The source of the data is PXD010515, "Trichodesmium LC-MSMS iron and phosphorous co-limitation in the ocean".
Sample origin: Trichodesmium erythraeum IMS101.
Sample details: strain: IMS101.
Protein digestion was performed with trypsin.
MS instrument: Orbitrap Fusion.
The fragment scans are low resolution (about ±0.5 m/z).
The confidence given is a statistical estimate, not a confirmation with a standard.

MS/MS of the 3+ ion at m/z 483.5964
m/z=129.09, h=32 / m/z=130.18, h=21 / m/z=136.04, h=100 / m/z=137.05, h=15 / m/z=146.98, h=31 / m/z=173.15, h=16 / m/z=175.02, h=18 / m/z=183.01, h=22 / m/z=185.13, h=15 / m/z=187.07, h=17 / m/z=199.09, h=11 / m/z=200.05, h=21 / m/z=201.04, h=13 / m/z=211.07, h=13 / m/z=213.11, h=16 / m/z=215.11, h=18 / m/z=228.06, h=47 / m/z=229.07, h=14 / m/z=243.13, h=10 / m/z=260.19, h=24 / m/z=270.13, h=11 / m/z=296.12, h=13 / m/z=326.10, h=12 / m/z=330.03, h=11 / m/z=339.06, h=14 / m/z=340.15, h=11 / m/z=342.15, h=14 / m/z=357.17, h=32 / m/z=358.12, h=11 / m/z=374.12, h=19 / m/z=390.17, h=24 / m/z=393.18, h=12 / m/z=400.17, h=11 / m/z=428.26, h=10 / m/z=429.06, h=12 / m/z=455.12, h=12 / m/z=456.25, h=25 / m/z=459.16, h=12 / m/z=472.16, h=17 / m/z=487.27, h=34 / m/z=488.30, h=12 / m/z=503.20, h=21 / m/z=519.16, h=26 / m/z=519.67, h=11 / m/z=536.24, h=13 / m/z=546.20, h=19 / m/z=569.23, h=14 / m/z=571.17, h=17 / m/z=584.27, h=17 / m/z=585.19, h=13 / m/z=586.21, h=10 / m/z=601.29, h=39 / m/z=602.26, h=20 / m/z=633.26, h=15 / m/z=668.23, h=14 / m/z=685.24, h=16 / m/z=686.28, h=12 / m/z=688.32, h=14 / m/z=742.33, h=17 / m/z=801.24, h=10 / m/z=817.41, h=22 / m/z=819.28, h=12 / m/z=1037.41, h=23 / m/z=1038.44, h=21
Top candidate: KVEVDNYNLNLK
Confidence in the match: 99%
Competing matches: none
Modified residues: none
Formula: C64H105N17O21
Calculated monoisotopic mass: 1447.7671 Da
Mass error: +0.2 ppm
Intensity explained: 44%
Protein match: Sulfatase-modifying factor enzyme domain-containing protein (Tery_0090, Q11A78)
Taxon: Trichodesmium erythraeum
Observed mass: 1447.767 Da
Residues the ladder does not order: K1-V2
Fragment annotation: 129.09 (y1-H2O); 136.04 (immonium Y); 146.98 (y1); 200.05 (a2); 211.07 (b2-NH3); 228.06 (b2); 243.13 (y2-NH3); 260.19 (y2); 357.17 (b3); 358.12 (b3 iso1); 374.12 (y3); 428.26 (a4); 456.25 (b4); 487.27 (y4); 488.30 (y4 iso1); 571.17 (b5); 584.27 (y5-NH3); 601.29 (y5); 602.26 (y5 iso1); 685.24 (b6)